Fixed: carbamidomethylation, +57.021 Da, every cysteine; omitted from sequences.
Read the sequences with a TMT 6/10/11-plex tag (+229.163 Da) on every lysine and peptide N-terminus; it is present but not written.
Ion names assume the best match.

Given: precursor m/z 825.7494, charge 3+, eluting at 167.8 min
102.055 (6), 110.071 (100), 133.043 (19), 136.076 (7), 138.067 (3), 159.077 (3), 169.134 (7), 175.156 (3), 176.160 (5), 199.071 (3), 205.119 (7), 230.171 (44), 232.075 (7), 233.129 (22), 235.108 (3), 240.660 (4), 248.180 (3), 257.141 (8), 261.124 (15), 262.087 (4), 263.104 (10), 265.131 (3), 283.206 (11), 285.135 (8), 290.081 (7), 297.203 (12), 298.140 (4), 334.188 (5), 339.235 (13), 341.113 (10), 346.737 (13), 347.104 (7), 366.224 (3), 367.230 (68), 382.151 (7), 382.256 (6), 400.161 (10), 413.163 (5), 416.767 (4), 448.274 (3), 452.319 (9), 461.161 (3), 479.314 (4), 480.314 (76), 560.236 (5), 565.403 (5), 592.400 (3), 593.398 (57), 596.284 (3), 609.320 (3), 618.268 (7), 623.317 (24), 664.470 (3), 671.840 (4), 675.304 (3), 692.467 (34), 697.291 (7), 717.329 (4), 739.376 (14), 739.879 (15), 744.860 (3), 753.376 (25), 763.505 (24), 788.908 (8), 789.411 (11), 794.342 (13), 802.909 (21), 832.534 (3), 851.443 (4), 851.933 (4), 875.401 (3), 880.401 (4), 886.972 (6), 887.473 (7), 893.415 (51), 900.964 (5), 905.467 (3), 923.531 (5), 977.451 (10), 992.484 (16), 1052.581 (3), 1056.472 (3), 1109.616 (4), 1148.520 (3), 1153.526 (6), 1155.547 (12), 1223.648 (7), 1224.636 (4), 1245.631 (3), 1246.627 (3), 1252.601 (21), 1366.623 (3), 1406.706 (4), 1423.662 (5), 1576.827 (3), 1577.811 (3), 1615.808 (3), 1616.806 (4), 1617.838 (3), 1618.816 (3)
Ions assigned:
m/z 205.119: y2 +SV
m/z 413.163: y4 +D[+21.9819]A
m/z 560.236: y5 +F
m/z 697.291: y6 +H
m/z 893.415: y8 +PV
m/z 992.484: y9 +V
m/z 1155.547: y10 +Y
m/z 1252.601: y11 +P
m/z 1423.662: y13 +GN
m/z 367.230: b1 +H
m/z 480.314: b2 +I
m/z 240.660: b2++
m/z 593.398: b3 +I
m/z 297.203: b3++
m/z 692.467: b4 +V
m/z 346.737: b4++
m/z 763.505: b5 +A
m/z 382.256: b5++
m/z 923.531: b6 +C
m/z 1052.581: b7 +E
m/z 1223.648: b9 +GN
m/z 875.401: y8-H2O
m/z 339.235: a1
m/z 452.319: a2
m/z 565.403: a3
m/z 664.470: a4
m/z 159.077: int. AS
m/z 232.075: int. AC
m/z 233.129: int. PY-CO
m/z 257.141: int. HF-CO
m/z 261.124: int. PY
m/z 262.087: int. CE-CO
m/z 285.135: int. HF
m/z 290.081: int. CE
m/z 334.188: int. PVH
m/z 347.104: int. CEG
m/z 618.268: int. PVHFD[+21.9819]
m/z 102.055: imm(E)
m/z 110.071: imm(H)
m/z 133.043: imm(C(cam))
m/z 136.076: imm(Y)
m/z 230.171: intact tag
Best match: HIIVACEGNPYVPVHFDASV and a sodium ion in place of a proton (+21.982 Da), position not fixed by the fragments
How sure: 90%
Protein match: Ribonuclease pancreatic (RNASE1, P61823)
Position in protein: 131-150
Measured neutral mass: 2474.226 Da

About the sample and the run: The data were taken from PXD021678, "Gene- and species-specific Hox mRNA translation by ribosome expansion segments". The sample was obtained from Mus musculus. 4xS1m aptamer RNA affinity pulldown from cryomilled lysates, RNase A elution, reduction/alkylation, trypsin digestion, C18 desalting, TMT 6plex labelling; nano-UPLC C18 180 min gradient, Orbitrap Elite data-dependent top-15 HCD. Sample conditions: strain: C3H/10T1/2; material: cell lysate; extract: 4xS1m aptamer RNA pulldown, RNase A eluate. Enzyme used for proteolysis: trypsin. For these measurements the instrument was LTQ Orbitrap Elite and fragmentation was done by HCD.